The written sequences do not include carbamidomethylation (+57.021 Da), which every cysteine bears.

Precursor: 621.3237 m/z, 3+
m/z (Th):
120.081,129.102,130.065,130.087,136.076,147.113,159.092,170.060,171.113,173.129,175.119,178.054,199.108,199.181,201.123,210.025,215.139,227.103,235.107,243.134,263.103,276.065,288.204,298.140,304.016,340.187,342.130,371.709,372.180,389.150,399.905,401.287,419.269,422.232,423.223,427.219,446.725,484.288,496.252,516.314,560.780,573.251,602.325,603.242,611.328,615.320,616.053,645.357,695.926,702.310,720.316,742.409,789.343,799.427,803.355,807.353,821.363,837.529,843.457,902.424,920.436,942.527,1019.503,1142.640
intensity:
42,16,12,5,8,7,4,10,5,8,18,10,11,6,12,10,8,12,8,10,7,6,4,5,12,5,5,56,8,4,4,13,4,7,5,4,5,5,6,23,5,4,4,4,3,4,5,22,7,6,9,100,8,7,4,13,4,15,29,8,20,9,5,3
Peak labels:
175.119,y(1) +R
288.204,y(2) +L
401.287,y(3) +I
516.314,y(4) +D
645.357,y(5) +E
742.409,y(6) +P
371.709,y(6)++
843.457,y(7) +T
422.232,y(7)++
942.527,y(8) +V
1142.640,y(10) +SI
263.103,b(2) +FD
720.316,b(6)
807.353,b(7) +S
920.436,b(8) +I
1019.503,b(9) +V
560.780,b(10)++ +T
603.242,b(5)-H2O
702.310,b(6)-H2O
789.343,b(7)-H2O
902.424,b(8)-H2O
235.107,a(2)
615.320,prec-H2O+++
171.113,internal TP-CO
173.129,internal SI-CO
199.108,internal TP
201.123,internal SI
227.103,internal PE
342.130,internal PED
427.219,internal VTPE
120.081,immonium F
Interpretation: FDDDKVSIVTPEDILR (prob. 0.99)
Modifications: none
Molecular formula: C82H132N20O29
Calculated mass: 1860.9469 Da
Explained intensity: 68%
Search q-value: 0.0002
Taxon: Homo sapiens
Order taken from the database: F1-D2, D3-V6

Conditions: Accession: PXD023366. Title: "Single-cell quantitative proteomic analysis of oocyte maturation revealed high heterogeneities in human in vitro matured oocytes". The origin of the sample is Homo sapiens. Sample details: material: oocyte (single cell); time: metaphase II; treatment: in vitro maturation. Peptides were produced with trypsin as the protease. The instrument in this experiment was Q Exactive HF; ions were fragmented by HCD.